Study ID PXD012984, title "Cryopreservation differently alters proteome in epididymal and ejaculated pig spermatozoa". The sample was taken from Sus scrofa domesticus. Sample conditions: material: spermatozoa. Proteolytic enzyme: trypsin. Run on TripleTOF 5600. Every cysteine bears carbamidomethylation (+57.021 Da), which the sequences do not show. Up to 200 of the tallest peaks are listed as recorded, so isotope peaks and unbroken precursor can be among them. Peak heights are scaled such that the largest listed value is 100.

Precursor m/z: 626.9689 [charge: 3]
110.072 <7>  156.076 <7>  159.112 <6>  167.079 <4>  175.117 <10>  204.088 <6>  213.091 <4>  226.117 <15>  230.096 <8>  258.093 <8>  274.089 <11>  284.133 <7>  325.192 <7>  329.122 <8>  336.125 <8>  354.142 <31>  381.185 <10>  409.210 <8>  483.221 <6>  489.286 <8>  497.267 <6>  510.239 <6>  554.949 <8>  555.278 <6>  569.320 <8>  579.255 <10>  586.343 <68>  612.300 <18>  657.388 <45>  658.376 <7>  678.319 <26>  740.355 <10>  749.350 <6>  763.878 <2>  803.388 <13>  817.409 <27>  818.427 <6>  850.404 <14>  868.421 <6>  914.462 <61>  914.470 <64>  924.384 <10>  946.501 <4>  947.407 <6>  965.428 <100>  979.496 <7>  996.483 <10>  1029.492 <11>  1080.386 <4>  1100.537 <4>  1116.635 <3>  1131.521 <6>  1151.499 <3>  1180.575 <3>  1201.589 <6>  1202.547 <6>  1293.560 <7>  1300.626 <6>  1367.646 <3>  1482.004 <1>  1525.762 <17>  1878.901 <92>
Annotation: 965.43 b9 | 1878.90 precursor | 586.34 y4 | 914.47 y7 | 657.39 y5 | 354.14 b3 | 817.41 y6 | 678.32 b6 | 612.30 internal PQVTAD | 1525.76 y13 | 226.12 internal PQ | 850.40 b8 | 1029.49 y8 | 381.19 b7-H2O^2+ | 579.26 b5 | 740.36 internal PCAPWK | 175.12 y1 | 230.10 internal PC-CO | 258.09 internal PC | 409.21 y6^2+ | 489.29 y3 | 569.32 y4-NH3 | 336.13 b3-H2O | 110.07 imm. H | 1293.56 b12 | 947.41 b9-H2O | 483.22 b9^2+ | 1300.63 y11 | 497.27 internal PQVTA | 1201.59 y10 | 1100.54 y9
ID: SEHPQVTADPCAPWKR
Probability: 0.99
Mods: only the fixed ones; Elemental formula: C81H123N25O25S; Bonds covered: 11 of 15; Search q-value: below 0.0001; Neutral mass: 1877.885 Da; Order taken from the database: S1-H3, P4-Q5, W14-K15